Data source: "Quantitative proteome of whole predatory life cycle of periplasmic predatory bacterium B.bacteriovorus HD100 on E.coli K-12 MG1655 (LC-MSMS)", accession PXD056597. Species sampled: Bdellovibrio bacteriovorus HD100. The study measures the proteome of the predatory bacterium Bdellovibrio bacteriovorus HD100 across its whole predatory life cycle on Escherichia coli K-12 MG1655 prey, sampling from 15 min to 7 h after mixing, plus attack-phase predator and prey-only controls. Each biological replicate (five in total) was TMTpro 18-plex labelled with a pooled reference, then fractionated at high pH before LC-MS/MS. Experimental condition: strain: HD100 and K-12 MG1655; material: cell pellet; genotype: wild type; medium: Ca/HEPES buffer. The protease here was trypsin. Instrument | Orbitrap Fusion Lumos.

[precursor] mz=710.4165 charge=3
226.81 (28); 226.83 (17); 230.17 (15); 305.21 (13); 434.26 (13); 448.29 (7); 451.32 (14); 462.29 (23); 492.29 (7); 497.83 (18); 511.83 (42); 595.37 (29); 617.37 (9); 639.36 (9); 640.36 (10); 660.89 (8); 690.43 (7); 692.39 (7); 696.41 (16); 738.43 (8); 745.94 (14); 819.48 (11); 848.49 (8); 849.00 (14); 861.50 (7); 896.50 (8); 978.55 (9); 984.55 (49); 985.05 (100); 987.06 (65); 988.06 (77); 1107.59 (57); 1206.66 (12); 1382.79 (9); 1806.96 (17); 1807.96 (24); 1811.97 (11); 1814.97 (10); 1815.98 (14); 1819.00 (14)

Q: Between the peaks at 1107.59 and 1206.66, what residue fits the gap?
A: Observed 99.07, residue mass 99.07, matched to valine (V).

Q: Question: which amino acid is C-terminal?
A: The residue is arginine (R).

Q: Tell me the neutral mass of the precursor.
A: Take the m/z, subtract 1.00728, multiply what remains by 3, and you get 2128.228 Da.

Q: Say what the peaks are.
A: 492.29 = y4, 639.36 = y5, 738.43 = y6, 896.50 = y8, 1107.59 = y10, 1206.66 = y11, 848.49 = y13^2, 434.26 = b1, 462.29 = b3^2, 511.83 = b4^2, 617.37 = b6^2, 660.89 = b7^2, 696.41 = b8^2, 745.94 = b9^2, 819.48 = b10^2, 305.21 = tag ion, 849.00 = y13^2 isotope

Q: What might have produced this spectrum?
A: (tmtpro)-EGK(tmtpro)VPNSAVFFLGR
Confidence: confident, 99%
Competing matches: nothing close

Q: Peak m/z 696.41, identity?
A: m/z 696.41 is b8^2: the first 8 residues (EGKVPNSA), charge 2+.

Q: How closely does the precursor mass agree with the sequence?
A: Calculation gives m/z 710.4169, hence an error of -0.6 ppm.

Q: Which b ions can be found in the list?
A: b1, b3, b4, b6, b7, b8, b9 and b10.